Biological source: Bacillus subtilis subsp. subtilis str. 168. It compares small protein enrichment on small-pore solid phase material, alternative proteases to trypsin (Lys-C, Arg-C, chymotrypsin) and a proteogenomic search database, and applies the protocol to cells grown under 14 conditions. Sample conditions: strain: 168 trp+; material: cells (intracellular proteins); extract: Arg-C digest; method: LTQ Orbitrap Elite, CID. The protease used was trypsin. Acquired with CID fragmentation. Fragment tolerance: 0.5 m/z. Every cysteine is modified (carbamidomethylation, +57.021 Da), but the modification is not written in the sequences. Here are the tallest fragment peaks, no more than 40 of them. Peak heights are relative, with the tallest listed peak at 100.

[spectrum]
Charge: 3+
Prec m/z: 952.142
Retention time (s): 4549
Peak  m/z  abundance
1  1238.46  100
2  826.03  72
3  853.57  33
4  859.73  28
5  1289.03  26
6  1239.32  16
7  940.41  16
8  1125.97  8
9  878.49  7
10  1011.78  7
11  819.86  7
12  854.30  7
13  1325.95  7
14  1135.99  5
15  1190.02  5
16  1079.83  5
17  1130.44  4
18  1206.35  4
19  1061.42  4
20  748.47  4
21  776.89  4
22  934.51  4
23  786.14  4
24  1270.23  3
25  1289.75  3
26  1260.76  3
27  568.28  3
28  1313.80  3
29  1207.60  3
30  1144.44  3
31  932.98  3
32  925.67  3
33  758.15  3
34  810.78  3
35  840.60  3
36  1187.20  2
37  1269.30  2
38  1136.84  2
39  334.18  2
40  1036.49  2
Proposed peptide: DYTPQEVSAIILQHLKSYAESYLGE
Probability: 99%
Elemental formula: C129H196N30O43; Monoisotopic mass: 2853.4073 Da; Bonds covered: 7 of 24; Source protein: Chaperone protein DnaK (dnaK, P17820); Protein positions: 83-107; Specificity: one end was not made by the enzyme; Residues whose order the peaks leave open: D1-Y2, P4-V7, S8-A19, S21-Y22, G24-E25
Fragment matches: y5 (568.28), y22³⁺ (826.03), y23-H2O³⁺ (853.57), y23³⁺ (859.73), y18²⁺ (1011.78), b19²⁺ (1079.83), y22²⁺ (1238.46), b22²⁺ (1269.30), y23²⁺ (1289.03), b23²⁺ (1325.95)